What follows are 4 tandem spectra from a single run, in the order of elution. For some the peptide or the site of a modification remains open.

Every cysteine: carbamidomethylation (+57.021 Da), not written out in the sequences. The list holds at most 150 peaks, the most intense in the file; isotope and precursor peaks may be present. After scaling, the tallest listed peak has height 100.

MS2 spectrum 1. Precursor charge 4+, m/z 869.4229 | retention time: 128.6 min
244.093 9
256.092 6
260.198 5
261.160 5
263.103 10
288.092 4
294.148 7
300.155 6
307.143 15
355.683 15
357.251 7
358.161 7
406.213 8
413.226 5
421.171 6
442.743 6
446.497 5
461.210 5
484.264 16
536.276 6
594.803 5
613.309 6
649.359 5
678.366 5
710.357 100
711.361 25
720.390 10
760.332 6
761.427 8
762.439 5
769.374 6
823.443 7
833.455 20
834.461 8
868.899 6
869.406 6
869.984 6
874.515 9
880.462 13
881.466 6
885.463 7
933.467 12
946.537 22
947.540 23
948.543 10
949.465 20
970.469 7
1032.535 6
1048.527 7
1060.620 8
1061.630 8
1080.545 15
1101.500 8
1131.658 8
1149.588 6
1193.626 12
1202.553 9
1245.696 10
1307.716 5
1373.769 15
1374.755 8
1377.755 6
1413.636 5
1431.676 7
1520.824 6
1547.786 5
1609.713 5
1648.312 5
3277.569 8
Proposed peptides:
1) SAFDSTM(ox)ETMQYPQIHTIAIIAEGIPEAHTR 45%
2) SAFDSTMETM(ox)QYPQIHTIAIIAEGIPEAHTR 45%
Fragment annotation under the best match: 300.155 is internal EGI, 355.683 is y6++, 413.226 is y3, 421.171 is b4, 484.264 is y4, 613.309 is y5, 710.357 is y6, 711.361 is y6 isotope, 823.443 is y7, 880.462 is y8, 881.466 is y8 isotope, 1080.545 is y10, 1193.626 is y11, 1377.755 is y13, 1431.676 is b26++
Probably co-isolated: LDEFITHNM(ox)TLDQVNDAIELMK [z=3] - 358.161 is b3, 933.467 is y8, 970.469 is b8, 1032.535 is y9

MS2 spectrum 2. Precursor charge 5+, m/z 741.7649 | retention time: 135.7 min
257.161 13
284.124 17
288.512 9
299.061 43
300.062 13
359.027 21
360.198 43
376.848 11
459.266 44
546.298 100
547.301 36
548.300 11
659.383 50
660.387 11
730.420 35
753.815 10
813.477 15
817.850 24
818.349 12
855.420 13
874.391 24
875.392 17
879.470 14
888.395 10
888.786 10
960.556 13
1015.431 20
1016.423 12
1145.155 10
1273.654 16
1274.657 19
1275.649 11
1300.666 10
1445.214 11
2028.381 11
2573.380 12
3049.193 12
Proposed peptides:
1) TKDCMDDVHVSFAQLLSELNKPDAPYALSVANR 90%
Modifications: only the fixed ones
Calculated mass: 3703.7974 Da
Intensity explained: 61%
Bond coverage: 10 of 32
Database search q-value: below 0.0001
Stretches of unproven order: T1-A13, L16-S17, E18-K21, P22-Y26, A31-R33
Fragment annotation: 284.124 is internal PDA, 360.198 is y3, 459.266 is y4, 546.298 is y5, 547.301 is y5 isotope, 548.300 is y5 2nd isotope, 659.383 is y6, 660.387 is y6 isotope, 730.420 is y7, 753.815 is b13++, 817.850 is b14++, 818.349 is b14++ isotope, 874.391 is b15++, 879.470 is y16++, 1273.654 is y12, 1274.657 is y12 isotope

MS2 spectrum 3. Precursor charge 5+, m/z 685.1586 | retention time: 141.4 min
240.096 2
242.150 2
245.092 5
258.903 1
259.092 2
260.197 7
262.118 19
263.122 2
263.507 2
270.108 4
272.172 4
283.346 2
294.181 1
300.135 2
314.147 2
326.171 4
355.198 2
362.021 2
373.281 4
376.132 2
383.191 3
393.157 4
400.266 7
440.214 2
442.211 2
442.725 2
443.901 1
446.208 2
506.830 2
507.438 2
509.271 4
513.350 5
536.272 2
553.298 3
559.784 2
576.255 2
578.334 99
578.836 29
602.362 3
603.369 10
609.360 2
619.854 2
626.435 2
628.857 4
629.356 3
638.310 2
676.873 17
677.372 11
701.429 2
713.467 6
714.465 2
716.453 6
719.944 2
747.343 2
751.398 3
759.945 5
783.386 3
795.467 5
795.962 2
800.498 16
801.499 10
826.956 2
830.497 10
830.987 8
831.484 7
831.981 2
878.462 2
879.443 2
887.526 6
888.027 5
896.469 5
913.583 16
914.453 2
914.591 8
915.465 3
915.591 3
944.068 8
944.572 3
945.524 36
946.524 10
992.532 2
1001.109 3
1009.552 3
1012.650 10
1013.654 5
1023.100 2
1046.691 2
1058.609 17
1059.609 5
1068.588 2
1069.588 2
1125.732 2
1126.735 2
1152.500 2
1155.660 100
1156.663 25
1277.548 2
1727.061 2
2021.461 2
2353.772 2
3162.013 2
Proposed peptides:
1) FNMLSLDDEDKPHNPMVNAGAIVISSLIKPR 90%
Modifications: none
Calculated mass: 3420.7534 Da
Intensity explained: 19%
Bond coverage: 12 of 30
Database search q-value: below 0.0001
Stretches of unproven order: F1-N2, L4-V17, N18-A21, P30-R31
Fragment annotation: 245.092 is b2-NH3, 262.118 is b2, 263.122 is b2 isotope, 272.172 is y2, 376.132 is b3-NH3, 393.157 is b3, 400.266 is y3, 506.830 is y9++, 513.350 is y4, 626.435 is y5, 713.467 is y6, 714.465 is y6 isotope, 719.944 is y14++, 800.498 is y7, 801.499 is y7 isotope, 913.583 is y8, 914.591 is y8 isotope, 915.591 is y8 2nd isotope, 1012.650 is y9, 1013.654 is y9 isotope, 1125.732 is y10, 1126.735 is y10 isotope
Probably co-isolated: NTPLDNLTELLK [z=2] - 260.197 is y2, 373.281 is y3, 603.369 is y5, 716.453 is y6, 830.497 is y7, 945.524 is y8, 1058.609 is y9, 1155.660 is y10

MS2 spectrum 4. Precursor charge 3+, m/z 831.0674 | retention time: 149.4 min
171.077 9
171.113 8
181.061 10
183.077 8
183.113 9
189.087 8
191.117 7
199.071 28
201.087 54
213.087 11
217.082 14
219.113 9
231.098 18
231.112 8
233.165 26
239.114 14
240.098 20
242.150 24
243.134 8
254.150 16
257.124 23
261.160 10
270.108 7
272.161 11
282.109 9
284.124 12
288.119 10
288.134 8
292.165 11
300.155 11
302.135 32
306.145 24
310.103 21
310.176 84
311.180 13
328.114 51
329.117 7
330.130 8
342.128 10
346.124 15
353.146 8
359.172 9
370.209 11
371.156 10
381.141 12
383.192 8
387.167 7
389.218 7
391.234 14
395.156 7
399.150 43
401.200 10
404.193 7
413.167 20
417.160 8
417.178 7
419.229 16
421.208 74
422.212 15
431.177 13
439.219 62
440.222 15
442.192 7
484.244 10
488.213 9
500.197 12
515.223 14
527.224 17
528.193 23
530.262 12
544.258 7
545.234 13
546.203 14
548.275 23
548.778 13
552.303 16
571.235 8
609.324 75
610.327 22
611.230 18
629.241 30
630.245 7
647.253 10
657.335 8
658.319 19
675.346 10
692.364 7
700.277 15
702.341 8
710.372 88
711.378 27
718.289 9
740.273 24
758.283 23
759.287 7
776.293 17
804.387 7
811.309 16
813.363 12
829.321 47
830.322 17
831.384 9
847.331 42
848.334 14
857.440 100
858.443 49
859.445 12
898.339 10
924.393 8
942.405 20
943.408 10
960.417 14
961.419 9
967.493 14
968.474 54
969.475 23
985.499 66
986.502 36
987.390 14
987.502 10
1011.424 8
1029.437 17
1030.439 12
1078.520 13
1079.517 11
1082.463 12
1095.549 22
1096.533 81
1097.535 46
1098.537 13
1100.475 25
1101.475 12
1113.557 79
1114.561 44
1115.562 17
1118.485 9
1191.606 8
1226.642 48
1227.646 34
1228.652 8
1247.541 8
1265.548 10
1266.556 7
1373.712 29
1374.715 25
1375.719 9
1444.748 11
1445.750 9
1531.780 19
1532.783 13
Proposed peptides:
1) ESEAETEALSAFIQQFTGIEYK 99%
Modifications: none
Calculated mass: 2490.1802 Da
Intensity explained: 82%
Bond coverage: 19 of 21
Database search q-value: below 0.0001
Stretches of unproven order: E1-S2, Y21-K22
Fragment annotation: 171.113 is internal GI, 183.077 is internal EA-H2O, 189.087 is a2, 191.117 is internal AF-CO, 199.071 is b2-H2O, 201.087 is internal EA, 213.087 is internal ET-H2O, 217.082 is b2, 219.113 is internal AF, 231.098 is internal ET, 233.165 is internal FI-CO, 242.150 is internal IQ, 243.134 is internal IE, 254.150 is internal ALS-H2O, 257.124 is internal QQ, 261.160 is internal FI, 270.108 is internal SEA-H2O, 272.161 is internal ALS, 284.124 is internal AET-H2O, 288.119 is internal SEA, 288.134 is internal SAF-H2O, 292.165 is y2-H2O, 300.155 is internal GIE, 302.135 is internal AET, 306.145 is internal SAF, 310.176 is y2, 311.180 is y2 isotope, 328.114 is b3-H2O, 329.117 is b3-H2O isotope, 330.130 is internal EAE, 346.124 is b3, 370.209 is internal IQQ, 389.218 is internal FIQ, 399.150 is b4-H2O, 401.200 is internal EALS, 404.193 is internal QQF, 417.160 is b4, 419.229 is internal LSAF, 421.208 is y3-H2O, 422.212 is y3-H2O isotope, 431.177 is internal EAET, 439.219 is y3, 440.222 is y3 isotope, 484.244 is y8-H2O++, 528.193 is b5-H2O, 546.203 is b5, 548.275 is y9-H2O++, 548.778 is y9-H2O++ isotope, 552.303 is y4, 609.324 is y5, 610.327 is y5 isotope, 629.241 is b6-H2O, 630.245 is b6-H2O isotope, 647.253 is b6, 692.364 is y6-H2O, 710.372 is y6, 711.378 is y6 isotope, 758.283 is b7-H2O, 759.287 is b7-H2O isotope, 776.293 is b7, 829.321 is b8-H2O, 830.322 is b8-H2O isotope, 847.331 is b8, 848.334 is b8 isotope, 857.440 is y7, 858.443 is y7 isotope, 859.445 is y7 2nd isotope, 942.405 is b9-H2O, 943.408 is b9-H2O isotope, 960.417 is b9, 961.419 is b9 isotope, 967.493 is y8-H2O, 968.474 is y8-NH3, 969.475 is y8-NH3 isotope, 985.499 is y8, 986.502 is y8 isotope, 987.502 is y8 2nd isotope, 1029.437 is b10-H2O, 1030.439 is b10-H2O isotope, 1095.549 is y9-H2O, 1096.533 is y9-NH3, 1097.535 is y9-NH3 isotope, 1098.537 is y9-NH3 2nd isotope, 1100.475 is b11-H2O, 1101.475 is b11-H2O isotope, 1113.557 is y9, 1114.561 is y9 isotope, 1115.562 is y9 2nd isotope, 1118.485 is b11, 1226.642 is y10, 1227.646 is y10 isotope, 1228.652 is y10 2nd isotope, 1247.541 is b12-H2O, 1265.548 is b12, 1266.556 is b12 isotope, 1373.712 is y11, 1374.715 is y11 isotope, 1375.719 is y11 2nd isotope, 1444.748 is y12, 1445.750 is y12 isotope, 1531.780 is y13, 1532.783 is y13 isotope

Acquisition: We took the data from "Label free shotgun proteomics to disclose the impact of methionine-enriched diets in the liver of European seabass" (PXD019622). Organism(s): Dicentrarchus labrax. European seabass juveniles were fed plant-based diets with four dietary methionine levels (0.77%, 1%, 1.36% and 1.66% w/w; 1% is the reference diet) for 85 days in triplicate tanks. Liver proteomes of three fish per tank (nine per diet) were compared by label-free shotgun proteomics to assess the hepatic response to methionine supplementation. Conditions of this sample: material: liver; time: 85 days of feeding. Digested with trypsin. Note that the instrument was Q Exactive.